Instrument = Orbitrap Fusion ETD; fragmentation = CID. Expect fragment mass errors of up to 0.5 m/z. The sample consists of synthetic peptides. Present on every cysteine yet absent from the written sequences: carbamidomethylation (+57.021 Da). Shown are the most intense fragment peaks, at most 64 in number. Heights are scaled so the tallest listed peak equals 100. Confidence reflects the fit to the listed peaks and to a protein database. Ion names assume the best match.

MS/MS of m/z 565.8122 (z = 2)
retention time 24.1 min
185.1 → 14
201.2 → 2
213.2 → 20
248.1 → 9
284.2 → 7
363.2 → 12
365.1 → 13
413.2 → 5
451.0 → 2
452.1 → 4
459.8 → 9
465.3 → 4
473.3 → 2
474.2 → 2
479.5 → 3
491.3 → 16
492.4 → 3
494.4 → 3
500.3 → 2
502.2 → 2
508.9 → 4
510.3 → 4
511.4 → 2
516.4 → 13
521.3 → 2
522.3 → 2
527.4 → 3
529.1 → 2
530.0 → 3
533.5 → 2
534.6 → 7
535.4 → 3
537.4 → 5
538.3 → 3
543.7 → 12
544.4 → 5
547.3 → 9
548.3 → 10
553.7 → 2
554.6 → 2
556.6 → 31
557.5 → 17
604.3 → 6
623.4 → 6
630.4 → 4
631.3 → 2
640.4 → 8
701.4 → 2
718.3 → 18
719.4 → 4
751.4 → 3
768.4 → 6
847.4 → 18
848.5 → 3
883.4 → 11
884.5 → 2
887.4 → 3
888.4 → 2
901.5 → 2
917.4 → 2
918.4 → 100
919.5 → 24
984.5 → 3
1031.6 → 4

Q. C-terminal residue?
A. Lysine (K)

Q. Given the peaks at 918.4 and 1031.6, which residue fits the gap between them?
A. That is a gap of 113.2, so it matches leucine or isoleucine (L/I) (residue mass 113.1).

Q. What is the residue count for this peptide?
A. Length: 10 residues.

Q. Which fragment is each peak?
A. y2 (248.1), y3 (363.2), y4 (491.3), y5 (604.3), y6 (718.3), y7 (847.4), y8 (918.4), y8^2 (459.8), y9 (1031.6), y9^2 (516.4), b2 (213.2), b3 (284.2), b4 (413.2), b5 (527.4), b6 (640.4), b7 (768.4), b8 (883.4), b9 (984.5), y4-H2O (473.3), y4-NH3 (474.2), y6-NH3 (701.4), y8-NH3 (901.5), b5-NH3 (510.3), b6-NH3 (623.4), b7-NH3 (751.4), a2 (185.1), precursor-H2O^2 (556.6), y4 M+1 (492.4), y6 M+1 (719.4), y7 M+1 (848.5), b8 M+1 (884.5), y8 M+1 (919.5)

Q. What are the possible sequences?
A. VLAENIQDTK (almost certain)